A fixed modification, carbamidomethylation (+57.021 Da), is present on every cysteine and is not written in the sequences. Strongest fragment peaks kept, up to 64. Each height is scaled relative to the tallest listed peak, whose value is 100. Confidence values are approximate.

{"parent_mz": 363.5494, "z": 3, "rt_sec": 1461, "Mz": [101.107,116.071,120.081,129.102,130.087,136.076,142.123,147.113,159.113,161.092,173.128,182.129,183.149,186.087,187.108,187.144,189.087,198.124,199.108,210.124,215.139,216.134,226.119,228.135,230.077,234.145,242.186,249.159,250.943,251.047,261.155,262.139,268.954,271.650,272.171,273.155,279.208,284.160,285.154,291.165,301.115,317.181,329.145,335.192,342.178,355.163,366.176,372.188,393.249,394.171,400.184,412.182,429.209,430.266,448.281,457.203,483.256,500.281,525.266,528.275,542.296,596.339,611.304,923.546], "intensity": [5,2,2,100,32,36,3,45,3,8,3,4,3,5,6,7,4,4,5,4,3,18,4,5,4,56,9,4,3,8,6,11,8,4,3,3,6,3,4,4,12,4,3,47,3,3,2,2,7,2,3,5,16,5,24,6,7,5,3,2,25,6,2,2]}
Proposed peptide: IKANDVITSK
Conf.: likely, 75%
Alternative assignments: KANLDVLTSK - unlikely, 15%; something else - unlikely, 10%
The fragments do not clearly separate these candidates.
Observed mass: 1087.626 Da
Ions assigned for the leading candidate:
129.102  y1-H2O
234.145  y2
335.192  y3
147.113  y1
130.087  y1-NH3
542.296  b5
448.281  y4
216.134  y2-H2O
429.209  KAND internal
301.115  AND internal
242.186  b2
161.092  TS-CO internal
187.144  IT-CO internal
186.087  AN internal
101.107  K immonium
430.266  y4-H2O
317.181  y3-H2O
230.077  ND internal
189.087  TS internal
271.650  b5²⁺
215.139  IT internal
329.145  NDV internal
525.266  b5-NH3
400.184  ANDV internal

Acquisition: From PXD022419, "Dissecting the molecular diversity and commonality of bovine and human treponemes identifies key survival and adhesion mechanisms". The sample: material: cell pellet. The protein sample was treated with trypsin for digestion. Acquisition instrument: Q Exactive.